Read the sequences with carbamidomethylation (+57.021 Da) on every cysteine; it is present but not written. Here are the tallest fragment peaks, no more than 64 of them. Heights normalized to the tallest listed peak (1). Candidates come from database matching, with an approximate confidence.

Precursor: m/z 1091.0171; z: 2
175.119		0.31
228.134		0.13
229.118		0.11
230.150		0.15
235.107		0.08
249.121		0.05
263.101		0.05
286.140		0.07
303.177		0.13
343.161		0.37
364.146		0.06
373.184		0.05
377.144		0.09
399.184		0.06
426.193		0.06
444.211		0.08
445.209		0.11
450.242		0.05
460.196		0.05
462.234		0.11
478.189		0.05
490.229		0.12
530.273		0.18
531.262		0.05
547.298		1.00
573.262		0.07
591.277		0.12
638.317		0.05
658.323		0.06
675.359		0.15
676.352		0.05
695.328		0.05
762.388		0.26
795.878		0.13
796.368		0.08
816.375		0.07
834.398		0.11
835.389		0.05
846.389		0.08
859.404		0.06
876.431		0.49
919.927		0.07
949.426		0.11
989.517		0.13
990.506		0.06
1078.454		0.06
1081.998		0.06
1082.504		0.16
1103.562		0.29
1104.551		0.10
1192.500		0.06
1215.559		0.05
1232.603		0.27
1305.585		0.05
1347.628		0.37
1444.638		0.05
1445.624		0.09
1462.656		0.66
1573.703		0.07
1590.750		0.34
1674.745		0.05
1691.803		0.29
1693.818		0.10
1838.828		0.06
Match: GGLDFTKDDENINSQPFQR (very strong, 99%)
Elemental formula: C93H141N27O34
Calculated mass: 2180.0134 Da
Mass error: +2.9 ppm
Bonds covered: 16 of 18
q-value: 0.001
Precursor neutral mass: 2180.020 Da
Interpreted peaks: 175.119 = y1, 228.134 = b3, 229.118 = int(LD), 230.150 = int(TK), 235.107 = int(DF-CO), 249.121 = int(FT), 263.101 = int(DF), 286.140 = int(GLD), 303.177 = y2, 343.161 = b4, 373.184 = int(QPF), 450.242 = y3, 462.234 = a5, 490.229 = b5, 530.273 = y4-NH3, 547.298 = y4, 573.262 = b6-H2O, 591.277 = b6, 675.359 = y5, 762.388 = y6, 795.878 = y13²⁺, 834.398 = b8, 859.404 = y7-NH3, 876.431 = y7, 949.426 = b9, 989.517 = y8, 1081.998 = prec-H2O²⁺, 1082.504 = prec-NH3²⁺, 1103.562 = y9, 1192.500 = b11, 1232.603 = y10, 1305.585 = b12, 1347.628 = y11, 1444.638 = y12-H2O, 1445.624 = y12-NH3, 1462.656 = y12, 1590.750 = y13, 1691.803 = y14

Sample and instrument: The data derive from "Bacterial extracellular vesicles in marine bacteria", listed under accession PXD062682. Sample details: organism: marine metagenome; setting: surface seawater, about 6 m depth, South Pacific Ocean. Protease for the digest: trypsin. Peptides were fragmented with HCD and the spectra were recorded on Q Exactive HF.